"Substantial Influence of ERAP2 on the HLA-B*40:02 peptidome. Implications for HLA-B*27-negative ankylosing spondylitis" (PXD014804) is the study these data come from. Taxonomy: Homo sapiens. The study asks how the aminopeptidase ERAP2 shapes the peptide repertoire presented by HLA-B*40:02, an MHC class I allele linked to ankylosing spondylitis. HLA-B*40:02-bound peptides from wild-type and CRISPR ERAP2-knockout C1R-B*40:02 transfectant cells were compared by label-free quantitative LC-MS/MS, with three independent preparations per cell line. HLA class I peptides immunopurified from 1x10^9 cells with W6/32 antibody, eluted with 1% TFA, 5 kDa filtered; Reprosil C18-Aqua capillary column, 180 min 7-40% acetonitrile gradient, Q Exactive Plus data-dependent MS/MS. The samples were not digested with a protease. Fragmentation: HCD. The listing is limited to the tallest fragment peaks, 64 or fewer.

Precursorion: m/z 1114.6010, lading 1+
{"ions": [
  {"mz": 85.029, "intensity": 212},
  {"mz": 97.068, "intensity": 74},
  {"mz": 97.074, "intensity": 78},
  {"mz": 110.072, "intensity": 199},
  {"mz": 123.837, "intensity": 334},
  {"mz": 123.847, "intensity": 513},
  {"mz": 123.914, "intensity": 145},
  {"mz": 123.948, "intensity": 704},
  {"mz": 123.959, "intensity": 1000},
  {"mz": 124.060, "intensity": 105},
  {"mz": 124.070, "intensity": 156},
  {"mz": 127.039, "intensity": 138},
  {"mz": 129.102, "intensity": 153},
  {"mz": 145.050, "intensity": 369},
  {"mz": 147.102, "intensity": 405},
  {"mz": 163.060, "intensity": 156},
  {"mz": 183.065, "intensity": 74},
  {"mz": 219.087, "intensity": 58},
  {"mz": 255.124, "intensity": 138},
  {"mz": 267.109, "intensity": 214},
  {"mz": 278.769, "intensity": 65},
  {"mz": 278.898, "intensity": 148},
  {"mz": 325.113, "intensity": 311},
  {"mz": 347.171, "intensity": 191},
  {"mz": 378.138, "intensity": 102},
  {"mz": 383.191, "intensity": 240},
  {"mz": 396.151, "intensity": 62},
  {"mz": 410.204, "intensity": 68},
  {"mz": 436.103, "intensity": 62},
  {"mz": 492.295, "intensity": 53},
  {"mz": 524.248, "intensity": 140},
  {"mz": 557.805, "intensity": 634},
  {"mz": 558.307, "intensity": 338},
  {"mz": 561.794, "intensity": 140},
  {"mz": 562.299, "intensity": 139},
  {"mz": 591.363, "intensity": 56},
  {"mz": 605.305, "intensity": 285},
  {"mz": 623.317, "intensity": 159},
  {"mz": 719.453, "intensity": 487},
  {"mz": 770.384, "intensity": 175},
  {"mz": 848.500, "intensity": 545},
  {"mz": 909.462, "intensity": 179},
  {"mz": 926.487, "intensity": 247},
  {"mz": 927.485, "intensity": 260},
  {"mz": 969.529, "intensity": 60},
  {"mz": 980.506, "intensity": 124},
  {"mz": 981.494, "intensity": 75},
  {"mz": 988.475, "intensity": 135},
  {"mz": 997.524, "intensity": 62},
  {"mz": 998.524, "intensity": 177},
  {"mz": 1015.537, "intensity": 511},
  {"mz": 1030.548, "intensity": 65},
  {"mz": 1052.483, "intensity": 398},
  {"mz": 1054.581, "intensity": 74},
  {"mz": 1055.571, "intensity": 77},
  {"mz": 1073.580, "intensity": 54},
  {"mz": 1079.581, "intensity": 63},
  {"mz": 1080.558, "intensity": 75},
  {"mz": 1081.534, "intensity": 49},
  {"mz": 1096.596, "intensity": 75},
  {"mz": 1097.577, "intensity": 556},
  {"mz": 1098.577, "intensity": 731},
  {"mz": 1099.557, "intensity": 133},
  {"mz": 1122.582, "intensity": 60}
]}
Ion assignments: {"y4": 492.295, "y5 +V": 591.363, "y6 +K": 719.453, "y7 +E": 848.500, "b2 +HE": 267.109, "b3 +E": 396.151, "b4 +K": 524.248, "b5 +V": 623.317, "b6 +F": 770.384, "b7 +R": 926.487, "b8 +A": 997.524, "b5-18": 605.305, "b7-17": 909.462, "b8-17": 980.506, "a8": 969.529, "precursor-18": 1096.596, "precursor-17": 1097.577, "H immonium": 110.072, "b7 isotope": 927.485, "precursor-17 isotope": 1098.577}
Putative peptide: HEEKVFRAV
Certainty: 99%
Mods: none; Share of listed intensity explained: 34%; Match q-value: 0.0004; Taxon: Homo sapiens